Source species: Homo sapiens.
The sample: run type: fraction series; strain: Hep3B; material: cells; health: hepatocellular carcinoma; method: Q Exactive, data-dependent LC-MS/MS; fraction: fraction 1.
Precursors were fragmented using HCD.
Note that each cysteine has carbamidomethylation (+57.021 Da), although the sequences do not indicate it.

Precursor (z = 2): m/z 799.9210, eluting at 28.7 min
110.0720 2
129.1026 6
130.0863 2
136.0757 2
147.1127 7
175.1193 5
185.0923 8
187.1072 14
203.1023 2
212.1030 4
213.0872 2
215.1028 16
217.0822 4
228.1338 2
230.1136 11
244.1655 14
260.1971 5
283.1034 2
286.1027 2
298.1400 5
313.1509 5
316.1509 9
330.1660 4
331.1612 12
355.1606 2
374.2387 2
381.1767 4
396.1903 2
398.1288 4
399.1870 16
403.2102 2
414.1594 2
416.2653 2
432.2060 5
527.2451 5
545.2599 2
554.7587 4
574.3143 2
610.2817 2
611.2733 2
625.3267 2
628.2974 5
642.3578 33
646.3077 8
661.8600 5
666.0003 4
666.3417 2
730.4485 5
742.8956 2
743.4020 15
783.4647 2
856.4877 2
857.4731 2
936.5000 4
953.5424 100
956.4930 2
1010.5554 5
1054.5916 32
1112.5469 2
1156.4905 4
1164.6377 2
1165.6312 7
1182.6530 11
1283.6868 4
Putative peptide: DVTTQTPLTPEQLR
Confidence in the match: near certain
PTMs: none
Elemental formula: C68H115N19O25
Observed mass: 1597.827 Da
Explained peaks: y1 at 175.1193, int. TT-H2O at 185.0923, a2 at 187.1072, int. TT at 203.1023, int. TQ-H2O at 212.1030, b2 at 215.1028, int. TQ at 230.1136, b3-H2O at 298.1400, int. TTQ-H2O at 313.1509, b3 at 316.1509, int. TTQ at 331.1612, int. PEQ at 355.1606, b4-H2O at 399.1870, y3 at 416.2653, b5-H2O at 527.2451, b5 at 545.2599, y5-NH3 at 625.3267, b6-H2O at 628.2974, y5 at 642.3578, b6 at 646.3077, y6 at 743.4020, y7 at 856.4877, y8 at 953.5424, y9 at 1054.5916, y10-H2O at 1164.6377, y10-NH3 at 1165.6312, y10 at 1182.6530, y11 at 1283.6868